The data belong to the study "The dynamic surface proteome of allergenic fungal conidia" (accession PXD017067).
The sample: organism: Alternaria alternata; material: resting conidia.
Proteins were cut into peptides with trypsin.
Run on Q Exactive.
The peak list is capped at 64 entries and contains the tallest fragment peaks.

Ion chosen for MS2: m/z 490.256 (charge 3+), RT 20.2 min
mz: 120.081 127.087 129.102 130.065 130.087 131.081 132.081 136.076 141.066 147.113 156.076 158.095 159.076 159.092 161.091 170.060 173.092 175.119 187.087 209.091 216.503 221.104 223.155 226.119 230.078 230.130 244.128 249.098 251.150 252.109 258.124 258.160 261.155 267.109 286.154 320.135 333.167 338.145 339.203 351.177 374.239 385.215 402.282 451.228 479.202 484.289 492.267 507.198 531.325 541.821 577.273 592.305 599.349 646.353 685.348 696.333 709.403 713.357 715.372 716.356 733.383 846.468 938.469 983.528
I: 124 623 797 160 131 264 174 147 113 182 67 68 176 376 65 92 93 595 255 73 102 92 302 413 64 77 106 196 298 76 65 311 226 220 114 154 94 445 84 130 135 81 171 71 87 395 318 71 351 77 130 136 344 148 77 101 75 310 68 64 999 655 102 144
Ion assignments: 158.10 [y1-NH3] | 159.09 [immonium W] | 175.12 [y1] | 258.16 [a2] | 286.15 [b2] | 320.14 [internal-AEH-H2O] | 338.15 [internal-AEH] | 402.28 [y3] | 451.23 [internal-AEHL] | 492.27 [y8^2+] | 531.33 [y4] | 592.31 [y10^2+] | 646.35 [y5] | 685.35 [y11^2+] | 715.37 [y6-H2O] | 716.36 [y6-NH3] | 733.38 [y6] | 846.47 [y7] | 983.53 [y8]
Possible sequences:
#1 VWAEHLSDEVKR [0.99]
Measured neutral mass: 1467.746 Da; Specificity: one end was not made by the enzyme; Residues the ladder does not order: A3-E4, V10-K11